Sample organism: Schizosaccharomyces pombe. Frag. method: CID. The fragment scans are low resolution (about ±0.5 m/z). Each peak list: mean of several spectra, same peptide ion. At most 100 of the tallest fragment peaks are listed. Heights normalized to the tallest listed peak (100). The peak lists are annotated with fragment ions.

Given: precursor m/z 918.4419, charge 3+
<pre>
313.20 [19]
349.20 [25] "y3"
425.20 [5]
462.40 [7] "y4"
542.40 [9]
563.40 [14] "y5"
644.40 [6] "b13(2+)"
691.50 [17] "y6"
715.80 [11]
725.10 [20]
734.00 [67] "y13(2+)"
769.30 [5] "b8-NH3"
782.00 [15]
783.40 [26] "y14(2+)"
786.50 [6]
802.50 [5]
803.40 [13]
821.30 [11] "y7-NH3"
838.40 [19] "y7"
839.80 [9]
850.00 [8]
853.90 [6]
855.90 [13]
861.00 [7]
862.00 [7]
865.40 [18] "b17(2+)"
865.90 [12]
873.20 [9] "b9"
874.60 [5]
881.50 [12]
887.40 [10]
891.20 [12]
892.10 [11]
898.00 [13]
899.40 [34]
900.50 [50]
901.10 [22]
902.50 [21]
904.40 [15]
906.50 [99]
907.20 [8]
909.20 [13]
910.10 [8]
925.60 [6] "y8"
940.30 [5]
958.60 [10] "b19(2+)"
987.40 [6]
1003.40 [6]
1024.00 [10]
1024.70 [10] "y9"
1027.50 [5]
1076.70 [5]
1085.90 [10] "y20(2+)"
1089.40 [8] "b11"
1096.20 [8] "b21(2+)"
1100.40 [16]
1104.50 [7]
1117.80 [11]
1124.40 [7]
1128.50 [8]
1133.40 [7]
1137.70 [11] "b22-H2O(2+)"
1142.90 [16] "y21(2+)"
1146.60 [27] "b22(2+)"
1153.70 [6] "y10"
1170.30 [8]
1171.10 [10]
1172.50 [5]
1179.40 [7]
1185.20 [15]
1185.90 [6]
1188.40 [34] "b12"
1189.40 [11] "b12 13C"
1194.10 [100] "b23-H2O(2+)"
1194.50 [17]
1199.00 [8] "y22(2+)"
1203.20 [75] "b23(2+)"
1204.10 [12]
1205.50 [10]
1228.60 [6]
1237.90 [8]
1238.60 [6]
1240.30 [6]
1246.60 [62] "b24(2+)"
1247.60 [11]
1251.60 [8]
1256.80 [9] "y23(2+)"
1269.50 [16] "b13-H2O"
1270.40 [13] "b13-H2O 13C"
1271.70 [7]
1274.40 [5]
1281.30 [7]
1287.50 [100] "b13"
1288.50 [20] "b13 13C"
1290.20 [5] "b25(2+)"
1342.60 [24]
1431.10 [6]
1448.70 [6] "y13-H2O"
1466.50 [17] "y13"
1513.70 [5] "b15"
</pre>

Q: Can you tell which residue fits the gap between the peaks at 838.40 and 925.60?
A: The gap amounts to 87.20; the matching residue is serine (S) at residue mass 87.03.

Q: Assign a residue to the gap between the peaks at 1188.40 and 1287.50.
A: Observed difference: 99.10. Matching residue: valine (V). Residue mass: 99.07.

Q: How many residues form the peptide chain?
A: Number of residues: 26.

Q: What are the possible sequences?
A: AVADLNDSSTDVVPESEVSFQTISSR (0.99)

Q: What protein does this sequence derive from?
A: Uncharacterized protein C12G12.07c (SPAC12G12.07c, Q09871), residues 171 to 196.

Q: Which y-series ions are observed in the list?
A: y3, y4, y5, y6, y7, y8, y9, y10, y13, y14, y20, y21, y22 and y23.